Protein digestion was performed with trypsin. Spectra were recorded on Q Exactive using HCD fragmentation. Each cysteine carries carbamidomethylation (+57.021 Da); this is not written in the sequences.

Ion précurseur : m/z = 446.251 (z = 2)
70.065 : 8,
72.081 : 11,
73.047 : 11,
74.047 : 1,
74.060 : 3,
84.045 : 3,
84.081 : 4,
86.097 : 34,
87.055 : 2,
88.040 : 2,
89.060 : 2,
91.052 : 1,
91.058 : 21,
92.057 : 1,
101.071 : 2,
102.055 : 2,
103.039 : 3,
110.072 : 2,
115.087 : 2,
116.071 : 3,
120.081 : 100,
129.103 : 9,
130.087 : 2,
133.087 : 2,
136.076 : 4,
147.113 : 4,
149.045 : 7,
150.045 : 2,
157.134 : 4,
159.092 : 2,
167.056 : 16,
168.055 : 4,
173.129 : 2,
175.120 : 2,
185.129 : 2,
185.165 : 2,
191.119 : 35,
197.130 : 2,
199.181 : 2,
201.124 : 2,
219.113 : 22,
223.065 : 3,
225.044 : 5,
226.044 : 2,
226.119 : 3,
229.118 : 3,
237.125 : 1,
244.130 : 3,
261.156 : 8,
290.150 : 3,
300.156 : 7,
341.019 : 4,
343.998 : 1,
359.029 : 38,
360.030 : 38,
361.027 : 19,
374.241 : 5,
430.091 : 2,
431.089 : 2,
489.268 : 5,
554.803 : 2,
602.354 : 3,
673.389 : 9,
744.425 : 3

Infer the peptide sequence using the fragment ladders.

In neutral form, the 2+ precursor at m/z 446.251 has a mass of 890.487 Da.

With water plus a proton (19.018) as the starting point, the y ladder from the C-terminus reads:
y1 147.113: +128.095 = K
y2 261.156: +114.043 = N
y3 374.241: +113.085 = L/I
y4 489.268: +115.027 = D
y5 602.354: +113.086 = L/I
y6 673.389: +71.035 = A
y7 744.425: +71.036 = A
Subtract the last y ion from the whole peptide (MH+): 147.07 = F

With a proton (1.007) as the starting point, the b ladder from the N-terminus reads:
b2 219.113: +218.106 = a gap (could be A + F, in either order)
b3 290.150: +71.037 = A

Peptide: FAALDLNK | calculated mass: 890.486 Da. The mass differences alone cannot distinguish L from I.

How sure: firm
Peak assignments: 84.081 (imm K-NH3), 86.097 (imm L/I), 87.055 (imm N), 88.040 (imm D), 120.081 (imm F), 129.103 (y1-H2O), 130.087 (y1-NH3), 147.113 (y1), 157.134 (int. AL-CO), 185.129 (int. AL), 191.119 (a2), 201.124 (int. LD-CO), 219.113 (b2), 229.118 (int. LD), 244.130 (y2-NH3), 261.156 (y2), 290.150 (b3), 300.156 (int. ALD), 374.241 (y3), 489.268 (y4), 602.354 (y5), 673.389 (y6), 744.425 (y7)